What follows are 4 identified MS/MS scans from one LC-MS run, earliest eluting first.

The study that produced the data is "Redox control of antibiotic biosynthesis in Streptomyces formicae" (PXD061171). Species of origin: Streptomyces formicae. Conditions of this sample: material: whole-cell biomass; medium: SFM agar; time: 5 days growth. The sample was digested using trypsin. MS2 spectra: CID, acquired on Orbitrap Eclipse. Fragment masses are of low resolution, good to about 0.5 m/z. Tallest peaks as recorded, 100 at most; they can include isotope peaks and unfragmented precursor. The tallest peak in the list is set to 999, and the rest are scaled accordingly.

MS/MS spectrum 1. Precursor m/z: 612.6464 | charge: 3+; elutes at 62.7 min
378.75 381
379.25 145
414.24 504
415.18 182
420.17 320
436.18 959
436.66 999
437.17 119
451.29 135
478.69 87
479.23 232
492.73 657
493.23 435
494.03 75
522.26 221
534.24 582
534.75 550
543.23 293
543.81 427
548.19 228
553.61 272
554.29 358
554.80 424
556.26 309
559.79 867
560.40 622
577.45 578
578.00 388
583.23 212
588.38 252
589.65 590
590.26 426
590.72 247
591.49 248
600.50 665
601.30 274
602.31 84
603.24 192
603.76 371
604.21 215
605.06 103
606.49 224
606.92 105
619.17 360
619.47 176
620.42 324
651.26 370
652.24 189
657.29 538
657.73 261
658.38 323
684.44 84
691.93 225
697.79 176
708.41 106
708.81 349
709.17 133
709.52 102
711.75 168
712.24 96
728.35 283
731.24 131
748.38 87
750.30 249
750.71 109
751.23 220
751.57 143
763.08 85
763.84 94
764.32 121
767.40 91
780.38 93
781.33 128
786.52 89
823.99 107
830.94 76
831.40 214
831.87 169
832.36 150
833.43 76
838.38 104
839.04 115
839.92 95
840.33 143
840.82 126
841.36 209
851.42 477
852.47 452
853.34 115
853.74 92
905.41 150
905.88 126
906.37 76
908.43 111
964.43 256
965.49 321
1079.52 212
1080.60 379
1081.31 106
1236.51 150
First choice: [TMTpro]-DGAAHDLTVEFAER picked at isotope +1 (0.99)
Molecular formula: C73[13C]7H124N20[15N]2O27
Calculated monoisotopic mass: 1833.9182 Da
Cleavages seen: 10 of 13
From protein: Siderophore biosynthesis non-ribosomal peptide synthetase modules (KY5_0493, A0A291Q199)
Protein's organism: Streptomyces formicae
Fragment annotation: b5(2+) (378.75) | b1 (420.17) | b6(2+) (436.18) | b7(2+) (492.73) | y4 (522.26) | b8(2+) (543.23) | b3 (548.19) | prec-H2O(3+) (606.49) | b4 (619.17) | y5 (651.26) | y5+i (652.24) | b10(2+) (657.29) | y13(2+) (708.81) | y6 (750.30) | b13(2+) (830.94) | y7 (851.42) | y8 (964.43) | y9 (1079.52)

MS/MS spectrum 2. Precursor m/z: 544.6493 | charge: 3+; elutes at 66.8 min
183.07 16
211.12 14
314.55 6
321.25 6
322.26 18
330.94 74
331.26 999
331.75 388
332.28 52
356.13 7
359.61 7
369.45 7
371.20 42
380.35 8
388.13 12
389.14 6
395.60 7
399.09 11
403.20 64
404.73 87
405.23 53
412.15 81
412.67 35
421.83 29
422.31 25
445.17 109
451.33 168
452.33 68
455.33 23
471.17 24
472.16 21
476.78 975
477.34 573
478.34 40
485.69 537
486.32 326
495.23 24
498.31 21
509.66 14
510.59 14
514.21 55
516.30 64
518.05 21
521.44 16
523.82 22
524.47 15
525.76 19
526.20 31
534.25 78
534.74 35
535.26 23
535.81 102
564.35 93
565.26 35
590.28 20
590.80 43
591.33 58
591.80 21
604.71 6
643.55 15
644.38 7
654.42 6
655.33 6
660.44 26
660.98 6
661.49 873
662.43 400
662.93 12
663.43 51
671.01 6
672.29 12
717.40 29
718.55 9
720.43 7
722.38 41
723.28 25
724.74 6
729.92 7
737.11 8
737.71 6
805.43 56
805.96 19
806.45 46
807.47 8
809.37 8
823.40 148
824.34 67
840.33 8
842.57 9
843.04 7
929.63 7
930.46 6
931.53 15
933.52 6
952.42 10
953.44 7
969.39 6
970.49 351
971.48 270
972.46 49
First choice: [TMTpro]-SSGGETFPLK[TMTpro] picked at isotope +1 (0.99)
Molecular formula: C61[13C]14H121N13[15N]4O22
Calculated monoisotopic mass: 1629.9223 Da
Cleavages seen: 5 of 9
From protein: Secreted protein (KY5_4662c, A0A291QD17)
Protein's organism: Streptomyces formicae
Fragment annotation: y3(2+) (331.26) | b6-H2O(2+) (403.20) | y4(2+) (404.73) | b6(2+) (412.15) | y1 (451.33) | y1+i (452.33) | y5(2+) (455.33) | b7-H2O(2+) (476.78) | b7(2+) (485.69) | b8(2+) (534.25) | y2 (564.35) | y2+i (565.26) | b9(2+) (590.80) | y3 (661.49) | y3+i (662.43) | b5 (722.38) | b5+i (723.28) | b6-H2O (805.43) | b6 (823.40) | b6+i (824.34) | b7 (970.49) | b7+i (971.48)

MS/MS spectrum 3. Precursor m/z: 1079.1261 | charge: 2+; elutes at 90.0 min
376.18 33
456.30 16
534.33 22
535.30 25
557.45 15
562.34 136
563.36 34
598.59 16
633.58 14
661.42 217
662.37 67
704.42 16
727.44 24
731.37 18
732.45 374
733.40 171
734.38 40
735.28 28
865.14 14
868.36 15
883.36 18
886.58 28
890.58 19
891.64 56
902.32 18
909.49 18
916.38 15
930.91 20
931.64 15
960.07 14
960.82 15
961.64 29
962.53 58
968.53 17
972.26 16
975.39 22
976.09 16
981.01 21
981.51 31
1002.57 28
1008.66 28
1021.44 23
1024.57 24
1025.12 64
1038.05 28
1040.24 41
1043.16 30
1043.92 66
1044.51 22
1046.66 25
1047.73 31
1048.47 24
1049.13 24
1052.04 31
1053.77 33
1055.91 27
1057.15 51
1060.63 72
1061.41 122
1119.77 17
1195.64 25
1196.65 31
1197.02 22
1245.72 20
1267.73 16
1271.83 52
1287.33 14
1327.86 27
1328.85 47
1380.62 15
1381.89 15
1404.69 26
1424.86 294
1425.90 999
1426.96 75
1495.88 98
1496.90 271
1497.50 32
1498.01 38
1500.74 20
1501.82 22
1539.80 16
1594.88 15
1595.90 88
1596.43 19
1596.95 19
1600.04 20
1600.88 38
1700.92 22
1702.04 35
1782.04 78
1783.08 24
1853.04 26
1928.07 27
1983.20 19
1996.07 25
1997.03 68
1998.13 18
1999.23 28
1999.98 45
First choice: [TMTpro]-AGEVAPGPLVAYAVTPALR picked at isotope +1 (0.99)
Molecular formula: C93[13C]7H163N23[15N]2O27
Calculated monoisotopic mass: 2155.2326 Da
Cleavages seen: 11 of 18
From protein: Uncharacterized protein (KY5_3167c, A0A291Q9M7)
Protein's organism: Streptomyces formicae
Fragment annotation: b1 (376.18) | y4 (456.30) | a3 (534.33) | b3 (562.34) | b3+i (563.36) | b4 (661.42) | b4+i (662.37) | y7 (727.44) | b5 (732.45) | b5+i (733.40) | b7 (886.58) | y8 (890.58) | y9 (961.64) | y10 (1060.63) | b10 (1195.64) | y13 (1327.86) | y14 (1424.86) | y15 (1495.88) | b15 (1700.92)

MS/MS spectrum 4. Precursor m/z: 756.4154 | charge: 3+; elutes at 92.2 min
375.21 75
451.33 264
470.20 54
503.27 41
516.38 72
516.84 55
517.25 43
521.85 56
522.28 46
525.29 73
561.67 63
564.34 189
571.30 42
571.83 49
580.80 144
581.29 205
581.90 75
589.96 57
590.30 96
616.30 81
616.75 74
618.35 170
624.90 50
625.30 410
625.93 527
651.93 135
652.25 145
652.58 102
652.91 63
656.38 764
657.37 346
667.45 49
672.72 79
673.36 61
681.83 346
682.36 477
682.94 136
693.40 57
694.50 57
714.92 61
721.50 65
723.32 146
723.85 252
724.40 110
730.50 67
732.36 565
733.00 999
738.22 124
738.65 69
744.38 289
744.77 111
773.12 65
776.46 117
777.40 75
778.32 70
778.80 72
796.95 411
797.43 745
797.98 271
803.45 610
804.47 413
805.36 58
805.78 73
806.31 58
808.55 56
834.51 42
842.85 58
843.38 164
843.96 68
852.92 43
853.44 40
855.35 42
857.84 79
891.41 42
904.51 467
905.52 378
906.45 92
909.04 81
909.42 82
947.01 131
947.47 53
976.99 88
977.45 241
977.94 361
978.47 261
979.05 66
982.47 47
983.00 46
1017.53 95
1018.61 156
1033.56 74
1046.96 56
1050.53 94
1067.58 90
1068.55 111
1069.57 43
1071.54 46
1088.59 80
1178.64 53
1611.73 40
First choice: [TMTpro]-SLLSEGGTEALTFPALAER picked at isotope +1 (0.90)
Molecular formula: C94[13C]7H165N23[15N]2O33
Calculated monoisotopic mass: 2265.2177 Da
Cleavages seen: 9 of 18
Fragment annotation: y3 (375.21) | y4-H2O (470.20) | b9-H2O(2+) (580.80) | b9(2+) (589.96) | b10-H2O(2+) (616.30) | b3 (618.35) | b10(2+) (625.30) | y6 (656.38) | y6+i (657.37) | b11(2+) (682.36) | b12-H2O(2+) (723.32) | b12(2+) (732.36) | b13-H2O(2+) (796.95) | y7 (803.45) | b5 (834.51) | b6 (891.41) | y8 (904.51) | b16(2+) (947.01) | y9 (1017.53) | y10 (1088.59) | b9 (1178.64)